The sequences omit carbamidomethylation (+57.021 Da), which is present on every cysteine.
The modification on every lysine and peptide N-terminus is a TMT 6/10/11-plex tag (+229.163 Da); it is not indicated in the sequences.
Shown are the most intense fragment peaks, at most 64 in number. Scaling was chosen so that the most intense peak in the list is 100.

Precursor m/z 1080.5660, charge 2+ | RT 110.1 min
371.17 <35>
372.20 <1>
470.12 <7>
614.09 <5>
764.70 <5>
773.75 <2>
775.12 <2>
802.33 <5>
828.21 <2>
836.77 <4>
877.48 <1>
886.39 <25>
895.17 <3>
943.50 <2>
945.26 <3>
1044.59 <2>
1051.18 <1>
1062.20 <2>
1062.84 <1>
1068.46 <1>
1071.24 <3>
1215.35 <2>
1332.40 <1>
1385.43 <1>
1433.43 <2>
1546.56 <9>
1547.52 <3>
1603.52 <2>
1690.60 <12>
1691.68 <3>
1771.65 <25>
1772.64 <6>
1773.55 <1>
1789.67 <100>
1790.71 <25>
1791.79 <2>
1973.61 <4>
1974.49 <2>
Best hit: FADVLGLEEETLGSVPSPA
Confidence in the match: firm
PTMs: only the fixed ones; Molecular formula: C94[13C]4H155N20[15N]O33; Precursor mass error: -1.2 ppm; Share of listed intensity explained: 80%; Backbone bonds with an ion: 9 of 18; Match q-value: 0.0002; Protein's organism: Mus musculus; Measured neutral mass: 2159.117 Da; Cleavage: one end was not made by the enzyme; Stretches of unproven order: F1-L5, G6-L7, P16-S17, P18-A19
Peak identities: y_4 at 371.17, y_5 at 470.12, y_7 at 614.09, b_5 at 775.12, b_7 at 945.26, b_10 at 1332.40, b_11 at 1433.43, b_12 at 1546.56, b_13 at 1603.52, b_14 at 1690.60, b_15 at 1789.67, b_17 at 1973.61, b_15-H2O at 1771.65, precursor-H2O(2+) at 1071.24, y_4 iso1 at 372.20, b_12 iso1 at 1547.52, b_14 iso1 at 1691.68, b_15-H2O iso1 at 1772.64, b_15 iso1 at 1790.71, b_17 iso1 at 1974.49

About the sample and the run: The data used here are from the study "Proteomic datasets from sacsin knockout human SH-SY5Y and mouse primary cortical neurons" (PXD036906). The sample under study is from Mus musculus. Protease: trypsin. MS/MS fragmentation: CID. Fragment masses are of low resolution, good to about 0.5 m/z.